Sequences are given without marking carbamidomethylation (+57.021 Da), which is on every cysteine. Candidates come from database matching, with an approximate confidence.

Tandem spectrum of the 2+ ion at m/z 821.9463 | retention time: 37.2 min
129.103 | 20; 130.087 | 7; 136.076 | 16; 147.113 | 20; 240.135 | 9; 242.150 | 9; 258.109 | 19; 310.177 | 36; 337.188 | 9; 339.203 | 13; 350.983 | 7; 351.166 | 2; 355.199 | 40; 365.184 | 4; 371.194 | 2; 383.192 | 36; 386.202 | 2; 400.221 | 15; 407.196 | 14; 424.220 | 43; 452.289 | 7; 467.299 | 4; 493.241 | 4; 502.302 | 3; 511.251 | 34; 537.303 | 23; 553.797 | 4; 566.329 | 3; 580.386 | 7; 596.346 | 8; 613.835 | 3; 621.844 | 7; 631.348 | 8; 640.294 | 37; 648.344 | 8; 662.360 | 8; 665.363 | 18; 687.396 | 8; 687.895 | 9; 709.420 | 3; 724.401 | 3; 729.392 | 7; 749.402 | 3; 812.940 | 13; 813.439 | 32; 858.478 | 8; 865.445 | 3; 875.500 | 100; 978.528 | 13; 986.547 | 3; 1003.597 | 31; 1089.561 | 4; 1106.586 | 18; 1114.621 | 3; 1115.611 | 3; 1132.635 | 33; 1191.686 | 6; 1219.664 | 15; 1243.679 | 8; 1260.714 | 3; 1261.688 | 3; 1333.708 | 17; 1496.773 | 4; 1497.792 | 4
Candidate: [Gln->pyro-Glu]-QGTLQEKPIQINYK
Confidence in the match: firm, 99%
Close rivals: none in contention
Chemical formula: C74H119N19O23 | Precursor mass error: +3.3 ppm | Cleavages seen: 11 of 13 | From protein: Spermatogenic leucine zipper protein 1 (SPZ1, Q9BXG8)
Peak identities: 129.10 = y1-H2O, 130.09 = y1-NH3, 136.08 = Y immonium, 147.11 = y1, 242.15 = LQ internal, 258.11 = QE internal, 310.18 = y2, 339.20 = PIQ internal, 355.20 = a4, 365.18 = b4-H2O, 371.19 = LQE internal, 383.19 = b4, 386.20 = QEK internal, 400.22 = GTLQ internal, 407.20 = y3-NH3, 424.22 = y3, 452.29 = PIQI internal, 467.30 = KPIQ internal, 493.24 = b5-H2O, 502.30 = y8 2+, 511.25 = b5, 537.30 = y4, 553.80 = b10 2+, 566.33 = PIQIN internal, 621.84 = y10-H2O 2+, 640.29 = b6, 665.36 = y5, 687.40 = y11 2+, 687.90 = y11 2+ M+1, 729.39 = PIQINY internal, 812.94 = precursor-H2O 2+, 813.44 = precursor-NH3 2+, 858.48 = y7-NH3, 865.45 = b8, 875.50 = y7, 978.53 = b9, 1003.60 = y8, 1089.56 = b10-NH3, 1106.59 = b10, 1114.62 = y9-H2O, 1115.61 = y9-NH3, 1132.64 = y9, 1219.66 = b11, 1243.68 = y10-NH3, 1333.71 = b12, 1496.77 = b13

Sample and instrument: Species sampled: Homo sapiens. The proteins had been digested by trypsin. MS/MS fragmentation: HCD.